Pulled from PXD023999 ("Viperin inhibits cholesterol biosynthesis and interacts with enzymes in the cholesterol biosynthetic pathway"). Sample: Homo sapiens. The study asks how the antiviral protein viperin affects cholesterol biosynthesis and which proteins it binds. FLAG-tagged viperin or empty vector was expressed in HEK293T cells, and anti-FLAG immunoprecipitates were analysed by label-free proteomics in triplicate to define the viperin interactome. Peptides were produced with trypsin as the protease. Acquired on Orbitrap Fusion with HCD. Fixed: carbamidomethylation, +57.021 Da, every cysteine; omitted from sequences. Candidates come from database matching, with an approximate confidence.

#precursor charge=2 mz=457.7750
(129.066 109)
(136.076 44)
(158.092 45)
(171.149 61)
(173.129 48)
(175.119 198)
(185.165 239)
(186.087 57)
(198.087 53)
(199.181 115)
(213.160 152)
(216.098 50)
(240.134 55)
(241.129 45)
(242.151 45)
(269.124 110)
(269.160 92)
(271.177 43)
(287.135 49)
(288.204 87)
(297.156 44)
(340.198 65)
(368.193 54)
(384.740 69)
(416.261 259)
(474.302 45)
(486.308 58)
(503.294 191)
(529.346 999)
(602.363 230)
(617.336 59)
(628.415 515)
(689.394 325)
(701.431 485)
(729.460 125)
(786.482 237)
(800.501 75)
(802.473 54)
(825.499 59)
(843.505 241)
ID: QASVIIQR, probability 0.95
Monoisotopic mass: 913.5345 Da
Explained intensity: 50%
Bond coverage: 5 of 7
Protein: Unconventional myosin-IXa (MYO9A, B2RTY4)
Species: Homo sapiens
Order not fixed by the main ion series: A2-S3, I6-Q7
Interpreted peaks:
- 175.119: y1
- 416.261: y3
- 529.346: y4
- 628.415: y5
- 786.482: y7
- 287.135: b3
- 158.092: y1-NH3
- 384.740: y7-H2O^2
- 269.124: b3-H2O
- 368.193: b4-H2O
- 185.165: int(VI-CO)
- 213.160: int(VI)
- 242.151: int(IQ)